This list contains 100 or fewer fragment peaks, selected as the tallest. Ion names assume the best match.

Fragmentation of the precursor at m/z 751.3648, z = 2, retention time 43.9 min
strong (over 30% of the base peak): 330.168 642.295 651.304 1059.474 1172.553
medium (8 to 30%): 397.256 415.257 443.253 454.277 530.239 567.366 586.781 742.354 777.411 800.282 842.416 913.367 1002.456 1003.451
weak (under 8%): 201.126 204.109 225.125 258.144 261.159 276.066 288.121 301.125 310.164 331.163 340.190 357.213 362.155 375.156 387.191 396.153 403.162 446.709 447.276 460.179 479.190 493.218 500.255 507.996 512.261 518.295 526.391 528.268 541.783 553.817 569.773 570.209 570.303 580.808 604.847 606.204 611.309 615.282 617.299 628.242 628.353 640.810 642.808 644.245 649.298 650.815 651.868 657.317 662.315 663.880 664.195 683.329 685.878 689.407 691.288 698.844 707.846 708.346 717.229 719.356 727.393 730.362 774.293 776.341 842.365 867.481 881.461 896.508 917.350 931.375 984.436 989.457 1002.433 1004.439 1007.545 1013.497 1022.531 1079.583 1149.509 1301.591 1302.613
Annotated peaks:
- y3 +HIK, 397.256
- y4 +G, 454.277
- y5 +L, 567.366
- y6 +C[Carbamidomethyl], 727.393
- y7 +D, 842.416
- y8 +C[Carbamidomethyl], 1002.456
- y9 +G, 1059.474
- y9++, 530.239
- y10 +L, 1172.553
- y10++, 586.781
- y11 +E, 1301.591
- y11++, 651.304
- y12++ +L, 707.846
- b2 +SL, 201.126
- b3 +E, 330.168
- b4 +L, 443.253
- y8-H2O, 984.436
- y8-NH3++, 493.218
- y12-H2O++, 698.844
- b6-H2O, 642.295
- b8-H2O, 917.350
- a4, 415.257
- prec-H2O++, 742.354
- internal C[Carbamidomethyl]D, 276.066
Suggested sequence: SLELGC[Carbamidomethyl]DC[Carbamidomethyl]LGHIK
Estimated probability: 99%
Modified residues: carbamidomethylation on C6 and carbamidomethylation on C8 | Theoretical neutral mass: 1500.7065 Da | Cleavages seen: 10 of 12 | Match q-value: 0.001 | Neutral mass: 1500.715 Da

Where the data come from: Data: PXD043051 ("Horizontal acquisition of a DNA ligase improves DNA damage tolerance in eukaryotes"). The biological source of the sample is Adineta vaga. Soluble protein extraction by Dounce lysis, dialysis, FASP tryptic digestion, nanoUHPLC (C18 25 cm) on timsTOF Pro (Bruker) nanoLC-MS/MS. Recorded for this sample: material: whole animal soluble protein extract. The digesting enzyme was trypsin. Acquisition was done on timsTOF Pro.